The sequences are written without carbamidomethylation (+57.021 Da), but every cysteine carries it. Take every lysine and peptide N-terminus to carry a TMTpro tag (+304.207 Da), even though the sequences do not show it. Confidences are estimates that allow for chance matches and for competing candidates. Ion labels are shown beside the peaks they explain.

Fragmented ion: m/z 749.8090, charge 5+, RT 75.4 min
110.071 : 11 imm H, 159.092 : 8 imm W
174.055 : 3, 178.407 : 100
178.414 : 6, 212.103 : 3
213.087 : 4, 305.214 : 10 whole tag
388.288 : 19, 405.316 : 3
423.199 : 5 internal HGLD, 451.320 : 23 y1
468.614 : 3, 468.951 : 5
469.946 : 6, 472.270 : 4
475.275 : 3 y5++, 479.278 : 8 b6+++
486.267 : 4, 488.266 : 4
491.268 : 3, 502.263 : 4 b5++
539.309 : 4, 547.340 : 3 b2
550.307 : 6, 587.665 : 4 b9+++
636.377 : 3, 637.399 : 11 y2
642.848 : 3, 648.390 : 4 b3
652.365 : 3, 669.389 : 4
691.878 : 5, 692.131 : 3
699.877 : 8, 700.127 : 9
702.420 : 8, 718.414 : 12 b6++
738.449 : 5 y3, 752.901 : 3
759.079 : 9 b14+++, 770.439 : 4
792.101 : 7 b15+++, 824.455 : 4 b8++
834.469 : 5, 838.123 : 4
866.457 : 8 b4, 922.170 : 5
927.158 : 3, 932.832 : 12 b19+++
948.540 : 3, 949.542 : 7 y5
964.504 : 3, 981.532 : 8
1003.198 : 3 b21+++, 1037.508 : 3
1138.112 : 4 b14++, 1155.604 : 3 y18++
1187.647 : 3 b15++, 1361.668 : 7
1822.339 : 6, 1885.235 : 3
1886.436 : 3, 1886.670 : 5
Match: IETW[Dioxidation]HKPDLGTLENVHGLDPNTWK 85%; alternatively anything else 15%
Modified residues: dioxidation on W4 | Molecular formula: C151[13C]21H265N37[15N]6O49 | Calculated monoisotopic mass: 3744.0093 Da | Mass error: -0.2 ppm | Explained intensity: 37% | Backbone bonds with an ion: 13 of 23 | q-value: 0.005 | Protein match: Phosphatidylinositol transfer protein beta isoform (PITPNB, P48739) | Residues: 111-134 | Species: Homo sapiens | Measured neutral mass: 3744.009 Da

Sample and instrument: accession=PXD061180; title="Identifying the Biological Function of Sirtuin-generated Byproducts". Sample organism: Homo sapiens. Peptides were produced with trypsin as the protease. Measured on Orbitrap Fusion Lumos (HCD).